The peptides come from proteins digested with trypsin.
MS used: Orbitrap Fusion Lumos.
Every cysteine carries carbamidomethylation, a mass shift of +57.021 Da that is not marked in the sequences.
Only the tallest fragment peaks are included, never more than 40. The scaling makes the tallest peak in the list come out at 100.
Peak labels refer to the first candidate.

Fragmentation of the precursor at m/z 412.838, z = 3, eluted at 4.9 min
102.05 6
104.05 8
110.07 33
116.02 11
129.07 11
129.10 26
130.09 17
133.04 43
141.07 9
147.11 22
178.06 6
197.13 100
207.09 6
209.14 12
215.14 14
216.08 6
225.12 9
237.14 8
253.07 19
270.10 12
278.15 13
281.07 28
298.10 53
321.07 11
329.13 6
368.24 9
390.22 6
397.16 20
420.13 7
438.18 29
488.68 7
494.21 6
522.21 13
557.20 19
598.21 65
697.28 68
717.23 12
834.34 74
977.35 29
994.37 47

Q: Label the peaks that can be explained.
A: 147.11: y1 +K; 278.15: y2 +M; 438.18: y3 +C; 598.21: y4 +C; 697.28: y5 +V; 834.34: y6 +H; 994.37: y7 +C; 129.10: y1-H2O; 130.09: y1-NH3; 977.35: y7-NH3; 225.12: b2-H2O; 522.21: b4-H2O; 102.05: a1; 215.14: a2; 209.14: internal HV-CO; 237.14: internal HV; 270.10: internal CH-CO; 298.10: internal CH; 321.07: internal CC; 397.16: internal CHV; 557.20: internal CHVC; 104.05: Imm-M; 110.07: Imm-H; 133.04: Imm-C(cam)

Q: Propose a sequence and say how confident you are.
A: ELCHVCCMK (0.99)

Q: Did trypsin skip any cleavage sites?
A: The peptide contains none.